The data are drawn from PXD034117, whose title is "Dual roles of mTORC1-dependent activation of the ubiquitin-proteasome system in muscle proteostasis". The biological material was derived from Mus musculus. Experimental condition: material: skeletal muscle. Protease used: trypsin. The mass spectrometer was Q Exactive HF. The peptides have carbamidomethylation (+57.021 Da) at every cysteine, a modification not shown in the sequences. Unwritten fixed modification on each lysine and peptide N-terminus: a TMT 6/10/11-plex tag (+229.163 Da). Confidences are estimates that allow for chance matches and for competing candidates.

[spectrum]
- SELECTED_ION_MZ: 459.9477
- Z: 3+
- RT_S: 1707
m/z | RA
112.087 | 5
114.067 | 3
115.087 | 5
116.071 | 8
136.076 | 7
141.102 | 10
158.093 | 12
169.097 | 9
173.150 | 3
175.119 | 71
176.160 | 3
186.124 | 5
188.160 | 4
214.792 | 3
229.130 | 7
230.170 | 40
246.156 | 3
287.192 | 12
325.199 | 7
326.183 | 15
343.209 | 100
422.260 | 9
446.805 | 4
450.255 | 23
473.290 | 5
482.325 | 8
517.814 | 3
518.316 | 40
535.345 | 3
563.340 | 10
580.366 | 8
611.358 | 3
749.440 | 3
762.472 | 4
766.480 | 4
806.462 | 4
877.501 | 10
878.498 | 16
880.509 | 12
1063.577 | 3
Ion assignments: 343.209 y3; 175.119 y1; 230.170 whole tag; 518.316 b5 2+; 450.255 b2; 326.183 y3-NH3; 287.192 b1; 158.093 y1-NH3; 563.340 b3; 141.102 PA-CO internal; 422.260 a2; 169.097 PA internal; 136.076 immonium Y; 229.130 y2-NH3; 325.199 y3-H2O; 112.087 immonium R-NH3; 473.290 KD internal; 246.156 y2; 535.345 a3; 749.440 YLKD internal
Interpretation: GYLKDPAR [0.99]
Modifications: only the fixed ones
Calculated mass: 1376.8182 Da
Intensity explained: 78%
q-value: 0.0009
Taxon: Mus musculus
Measured neutral mass: 1376.821 Da
Order not shown by the fragments: K4-D5